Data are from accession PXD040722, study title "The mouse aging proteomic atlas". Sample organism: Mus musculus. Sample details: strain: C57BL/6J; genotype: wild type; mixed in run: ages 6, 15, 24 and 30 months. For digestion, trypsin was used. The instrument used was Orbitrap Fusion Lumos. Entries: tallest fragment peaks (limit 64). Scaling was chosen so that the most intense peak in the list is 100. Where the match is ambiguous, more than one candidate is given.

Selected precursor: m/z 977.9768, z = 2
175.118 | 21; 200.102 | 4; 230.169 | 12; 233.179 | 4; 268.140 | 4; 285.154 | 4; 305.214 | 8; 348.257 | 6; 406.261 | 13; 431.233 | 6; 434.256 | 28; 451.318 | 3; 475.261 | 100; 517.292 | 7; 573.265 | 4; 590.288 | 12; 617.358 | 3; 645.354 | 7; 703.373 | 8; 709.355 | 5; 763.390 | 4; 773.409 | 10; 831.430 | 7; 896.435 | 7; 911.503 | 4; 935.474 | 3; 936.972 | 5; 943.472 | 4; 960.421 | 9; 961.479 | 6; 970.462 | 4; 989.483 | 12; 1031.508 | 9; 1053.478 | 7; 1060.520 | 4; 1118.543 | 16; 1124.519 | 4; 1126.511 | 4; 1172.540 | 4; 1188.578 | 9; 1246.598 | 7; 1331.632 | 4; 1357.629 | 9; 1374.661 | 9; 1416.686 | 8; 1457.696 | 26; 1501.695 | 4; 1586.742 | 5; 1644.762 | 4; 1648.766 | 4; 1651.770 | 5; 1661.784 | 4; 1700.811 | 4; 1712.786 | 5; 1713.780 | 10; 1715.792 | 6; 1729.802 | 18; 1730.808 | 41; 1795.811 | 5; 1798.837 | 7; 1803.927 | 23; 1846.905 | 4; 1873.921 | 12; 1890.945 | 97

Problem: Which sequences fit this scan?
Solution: [+304.2071]-EM[+15.9949]QQSEAQIDTAQR [0.99]

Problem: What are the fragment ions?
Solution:
  175.118 y1
  305.214 intact tag
  406.261 a1
  434.256 b1
  475.261 y4
  517.292 b2-CH4SO
  573.265 y5-NH3
  590.288 y5
  645.354 b3-CH4SO
  703.373 y6
  709.355 b3
  773.409 b4-CH4SO
  831.430 y7
  989.483 b6-CH4SO
  1031.508 y9
  1053.478 b6
  1060.520 b7-CH4SO
  1118.543 y10
  1124.519 b7
  1188.578 b8-CH4SO
  1246.598 y11
  1357.629 y12-NH3
  1374.661 y12
  1416.686 b10-CH4SO
  1457.696 y13-CH4SO